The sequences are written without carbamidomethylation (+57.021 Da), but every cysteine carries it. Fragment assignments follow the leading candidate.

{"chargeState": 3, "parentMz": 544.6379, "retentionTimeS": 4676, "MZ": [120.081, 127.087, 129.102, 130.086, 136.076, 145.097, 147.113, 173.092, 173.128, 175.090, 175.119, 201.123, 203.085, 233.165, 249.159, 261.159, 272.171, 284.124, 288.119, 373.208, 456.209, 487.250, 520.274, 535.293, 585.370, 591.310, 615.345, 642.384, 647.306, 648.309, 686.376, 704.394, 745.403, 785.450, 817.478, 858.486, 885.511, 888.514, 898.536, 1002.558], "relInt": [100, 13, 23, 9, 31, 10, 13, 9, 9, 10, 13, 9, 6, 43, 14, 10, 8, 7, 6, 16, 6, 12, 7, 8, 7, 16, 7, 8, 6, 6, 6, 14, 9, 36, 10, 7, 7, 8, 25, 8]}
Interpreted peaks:
mz,ion
147.113,y1 +K
373.208,y3 +PE
487.250,y4 +N
615.345,y5 +K
785.450,y7 +GL
898.536,y8 +I
686.376,y13^2
261.159,b2 +LF
129.102,y1-18
130.086,y1-17
233.165,a2
145.097,internal-TA-28
173.092,internal-TA
288.119,internal-TAD
120.081,Imm-F
Putative peptide: LFTADSVIGLKNPEK [0.99]
Theoretical neutral mass: 1630.8930 Da; Precursor error: -0.7 ppm; Explained intensity: 57%; Precursor neutral mass: 1630.892 Da; Order not shown by the fragments: L1-F2, T3-V7, G9-L10, P13-E14
Likely interfering peptide: LSSDDLNALIAHAHR (3+, m/z 544.95): y1 175.119, b2 201.123, y4 520.274, y5 591.310, y6 704.394, y7 817.478, y8 888.514, y9 1002.558

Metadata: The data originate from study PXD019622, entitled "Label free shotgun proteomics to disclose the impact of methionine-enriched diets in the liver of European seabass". Taxonomy: Dicentrarchus labrax. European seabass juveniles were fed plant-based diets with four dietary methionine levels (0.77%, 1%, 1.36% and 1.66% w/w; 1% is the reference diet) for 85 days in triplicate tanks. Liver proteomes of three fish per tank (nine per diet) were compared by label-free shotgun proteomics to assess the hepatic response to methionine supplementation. Conditions of this sample: material: liver; time: 85 days of feeding. Proteolysis was carried out with trypsin. These spectra were measured on Q Exactive.